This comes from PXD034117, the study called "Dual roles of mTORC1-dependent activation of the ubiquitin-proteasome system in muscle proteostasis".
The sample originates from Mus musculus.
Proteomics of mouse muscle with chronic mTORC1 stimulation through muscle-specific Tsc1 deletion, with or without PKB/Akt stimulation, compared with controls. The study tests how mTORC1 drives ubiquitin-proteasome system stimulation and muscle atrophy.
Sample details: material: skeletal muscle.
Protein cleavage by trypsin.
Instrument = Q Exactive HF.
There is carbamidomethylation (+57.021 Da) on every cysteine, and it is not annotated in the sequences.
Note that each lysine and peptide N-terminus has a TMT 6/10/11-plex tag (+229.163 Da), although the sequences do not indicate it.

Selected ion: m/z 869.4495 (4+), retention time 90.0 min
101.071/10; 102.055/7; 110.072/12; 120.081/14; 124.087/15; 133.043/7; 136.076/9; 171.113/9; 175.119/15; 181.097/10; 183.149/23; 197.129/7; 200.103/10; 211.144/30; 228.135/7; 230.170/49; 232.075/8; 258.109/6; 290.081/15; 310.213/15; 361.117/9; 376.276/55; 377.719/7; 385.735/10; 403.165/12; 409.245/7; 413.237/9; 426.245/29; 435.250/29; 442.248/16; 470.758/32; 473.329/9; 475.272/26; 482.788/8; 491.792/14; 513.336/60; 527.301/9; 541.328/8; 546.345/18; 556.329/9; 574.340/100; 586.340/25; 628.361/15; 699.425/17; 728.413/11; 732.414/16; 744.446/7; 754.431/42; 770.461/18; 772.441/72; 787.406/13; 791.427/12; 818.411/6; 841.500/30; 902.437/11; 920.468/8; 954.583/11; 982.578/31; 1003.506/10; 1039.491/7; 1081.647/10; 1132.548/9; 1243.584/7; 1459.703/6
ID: SGTVPTPLVVGLGAACELAQQEM[+15.9949]EYDHK - 90%
Chemical formula: C145[13C]8H246N36[15N]2O49S2
Monoisotopic mass: 3473.7576 Da
Precursor error: +3.2 ppm
Matched intensity: 66%
Cleavages seen: 10 of 27
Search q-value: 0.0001
From protein: Cysteine desulfurase (Nfs1, Q9Z1J3)
Residues: 295-322
Residues the ladder does not order: S1-T3, P5-T6, P7-L8, V10-M23
Matched peaks: 376.276 [y1] | 513.336 [y2] | 628.361 [y3] | 791.427 [y4] | 920.468 [y5] | 475.272 [b3] | 574.340 [b4] | 772.441 [b6] | 982.578 [b8] | 1081.647 [b9] | 1003.506 [y6-64] | 1132.548 [y7-64] | 1459.703 [y10-64] | 556.329 [b4-18] | 754.431 [b6-18] | 546.345 [a4] | 744.446 [a6] | 954.583 [a8] | 171.113 [GL internal] | 183.149 [PL-28 internal] | 197.129 [VP internal] | 200.103 [AQ internal] | 211.144 [PL internal] | 228.135 [GLG internal] | 232.075 [AC internal] | 258.109 [QE internal] | 290.081 [CE internal] | 310.213 [PLV internal] | 361.117 [ACE internal] | 403.165 [CEL internal] | 409.245 [PTPL internal] | 101.071 [imm Q] | 102.055 [imm E] | 110.072 [imm H] | 133.043 [imm C(cam)] | 136.076 [imm Y] | 230.170 [intact tag]